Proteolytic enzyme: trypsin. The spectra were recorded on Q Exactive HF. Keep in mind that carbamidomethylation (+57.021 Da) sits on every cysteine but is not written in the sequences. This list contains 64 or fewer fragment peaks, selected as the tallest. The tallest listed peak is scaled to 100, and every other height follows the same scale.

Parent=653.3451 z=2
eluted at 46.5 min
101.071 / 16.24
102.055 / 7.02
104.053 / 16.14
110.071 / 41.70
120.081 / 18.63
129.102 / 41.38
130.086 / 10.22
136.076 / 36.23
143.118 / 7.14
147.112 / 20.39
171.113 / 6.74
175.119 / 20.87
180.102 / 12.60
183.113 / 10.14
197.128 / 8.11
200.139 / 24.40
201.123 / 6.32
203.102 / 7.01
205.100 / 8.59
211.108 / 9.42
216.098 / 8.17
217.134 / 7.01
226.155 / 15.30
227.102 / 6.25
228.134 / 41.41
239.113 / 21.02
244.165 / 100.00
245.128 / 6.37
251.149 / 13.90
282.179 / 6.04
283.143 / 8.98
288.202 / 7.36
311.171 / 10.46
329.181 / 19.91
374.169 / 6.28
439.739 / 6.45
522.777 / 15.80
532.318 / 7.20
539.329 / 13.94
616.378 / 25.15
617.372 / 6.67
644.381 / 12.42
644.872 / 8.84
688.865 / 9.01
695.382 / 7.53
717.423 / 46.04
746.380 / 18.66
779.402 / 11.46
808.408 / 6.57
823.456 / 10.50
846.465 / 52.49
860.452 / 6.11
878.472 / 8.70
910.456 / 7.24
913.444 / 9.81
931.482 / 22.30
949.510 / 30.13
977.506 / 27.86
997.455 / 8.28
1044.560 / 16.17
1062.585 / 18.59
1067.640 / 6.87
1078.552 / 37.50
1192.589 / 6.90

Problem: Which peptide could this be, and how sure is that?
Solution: INTMETGSAIIR
Est. probability: 0.99

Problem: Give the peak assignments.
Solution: 102.06 immonium E; 104.05 immonium M; 175.12 y1; 200.14 a2; 211.11 b2-NH3; 216.10 internal GSA; 228.13 b2; 288.20 y2; 311.17 b3-H2O; 329.18 b3; 616.38 y6; 717.42 y7; 846.47 y8; 977.51 y9; 1078.55 y10; 1192.59 y11
Probable co-eluting peptide: HTIQEGLVAIPK (2+), giving 147.11 y1; 239.11 b2; 244.17 y2; 779.40 b7; 878.47 b8; 949.51 b9; 1062.59 b10; 1067.64 y10